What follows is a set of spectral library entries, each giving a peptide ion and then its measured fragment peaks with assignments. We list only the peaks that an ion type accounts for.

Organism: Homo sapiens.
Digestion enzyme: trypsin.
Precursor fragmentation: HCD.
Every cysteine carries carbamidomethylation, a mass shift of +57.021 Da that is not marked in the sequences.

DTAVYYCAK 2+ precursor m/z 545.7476
129.102: 38 [y1-H2O]
136.076: 59 [immonium Y]
147.113: 41 [y1]
189.087: 72 [a2]
199.071: 54 [b2-H2O]
217.082: 61 [b2]
270.108: 61 [b3-H2O]
541.244: 48 [y4]
704.307: 100 [y5]
874.414: 36 [y7]
ID confidence: confident, 99%

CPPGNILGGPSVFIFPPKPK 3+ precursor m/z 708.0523
226.155: 8 [y2-H2O]
244.165: 13 [y2]
261.159: 5 [int(FI)]
323.207: 24 [int(PPK)]
469.313: 10 [y4]
566.366: 100 [y5]
685.895: 9 [y13^2]
713.434: 38 [y6]
742.438: 5 [y14^2]
742.939: 7 [y14^2+i]
826.518: 23 [y7]
973.587: 34 [y8]
1072.654: 5 [y9]
1159.688: 5 [y10]
1256.738: 9 [y11]
1313.760: 5 [y12]
1370.782: 22 [y13]
1483.864: 6 [y14]
ID confidence: fairly confident, 90%